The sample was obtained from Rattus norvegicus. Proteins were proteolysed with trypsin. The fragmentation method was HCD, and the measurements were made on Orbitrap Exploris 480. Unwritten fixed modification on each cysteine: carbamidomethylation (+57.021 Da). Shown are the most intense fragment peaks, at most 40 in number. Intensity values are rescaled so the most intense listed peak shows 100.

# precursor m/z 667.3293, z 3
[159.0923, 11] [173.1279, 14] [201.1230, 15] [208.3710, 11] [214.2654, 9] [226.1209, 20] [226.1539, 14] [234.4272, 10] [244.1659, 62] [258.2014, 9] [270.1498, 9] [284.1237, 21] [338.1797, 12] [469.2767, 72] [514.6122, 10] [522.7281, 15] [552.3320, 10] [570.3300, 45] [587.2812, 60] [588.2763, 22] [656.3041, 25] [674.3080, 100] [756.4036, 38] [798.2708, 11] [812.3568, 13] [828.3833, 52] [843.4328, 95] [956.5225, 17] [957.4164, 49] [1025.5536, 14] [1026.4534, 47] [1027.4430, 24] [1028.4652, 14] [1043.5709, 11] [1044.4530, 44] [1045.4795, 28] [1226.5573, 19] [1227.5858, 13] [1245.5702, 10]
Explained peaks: 244.1659 [y2 +PK], 469.2767 [y4 +PQ], 570.3300 [y5 +T], 756.4036 [y6 +W], 843.4328 [y7 +S], 956.5225 [y8 +L], 1043.5709 [y9 +S], 587.2812 [b5], 674.3080 [b6 +S], 828.3833 [b8 +PG], 957.4164 [b9 +E], 1044.4530 [b10 +S], 522.7281 [b10++], 226.1539 [y2-H2O], 1025.5536 [y9-H2O], 656.3041 [b6-H2O], 1026.4534 [b10-H2O], 1027.4430 [b10-NH3], 1226.5573 [b12-H2O], 173.1279 [SL-CO internal], 201.1230 [SL internal], 284.1237 [PGE internal], 159.0923 [imm. W]
Likeliest peptide: RSEVDSPGESLSWTPQPK
Reliability: 99%
Lower-ranked matches: none
Chemical formula: C86H134N24O31; Calculated monoisotopic mass: 1998.9647 Da; Mass error: +0.7 ppm; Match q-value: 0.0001; Observed mass: 1998.966 Da